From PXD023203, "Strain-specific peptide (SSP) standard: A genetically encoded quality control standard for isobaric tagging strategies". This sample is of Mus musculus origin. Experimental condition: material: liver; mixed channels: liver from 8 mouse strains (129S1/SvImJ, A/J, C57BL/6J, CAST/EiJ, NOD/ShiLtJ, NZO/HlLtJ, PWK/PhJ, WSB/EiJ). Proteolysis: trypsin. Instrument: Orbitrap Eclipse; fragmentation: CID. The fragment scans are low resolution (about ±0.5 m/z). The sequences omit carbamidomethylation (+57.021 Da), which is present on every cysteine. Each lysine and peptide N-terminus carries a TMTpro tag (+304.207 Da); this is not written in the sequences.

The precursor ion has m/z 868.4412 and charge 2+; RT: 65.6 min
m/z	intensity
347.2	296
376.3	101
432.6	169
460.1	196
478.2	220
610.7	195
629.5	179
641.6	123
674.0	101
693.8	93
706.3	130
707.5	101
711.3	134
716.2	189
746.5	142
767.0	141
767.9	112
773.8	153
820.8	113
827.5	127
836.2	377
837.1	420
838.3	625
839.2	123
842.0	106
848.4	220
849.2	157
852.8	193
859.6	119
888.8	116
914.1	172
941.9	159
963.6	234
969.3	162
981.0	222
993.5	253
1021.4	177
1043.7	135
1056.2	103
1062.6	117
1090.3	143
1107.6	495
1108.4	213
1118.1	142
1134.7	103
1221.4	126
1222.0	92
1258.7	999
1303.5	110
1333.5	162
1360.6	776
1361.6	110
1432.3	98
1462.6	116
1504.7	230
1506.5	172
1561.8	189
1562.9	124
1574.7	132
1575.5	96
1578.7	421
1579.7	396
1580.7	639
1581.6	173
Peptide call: AGPWNYNPEEVR
Posterior probability: 99%
Alternatives: nothing close
Modified residues: only the fixed ones; Formula: C72[13C]7H115N19[15N]2O23; Theoretical neutral mass: 1734.8650 Da; Precursor mass error: +1.6 ppm; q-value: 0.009; Taxon: Mus musculus; Order not shown by the fragments: P3-Y6, P8-E9
Peak assignments: 376.3 b1+, 629.5 y5+, 859.6 p-H2O++, 993.5 b6+, 1107.6 b7+, 1303.5 y10+, 1333.5 b9+, 1360.6 y11+, 1361.6 y11+ iso1, 1462.6 b10+, 1561.8 b11+, 1562.9 b11+ iso1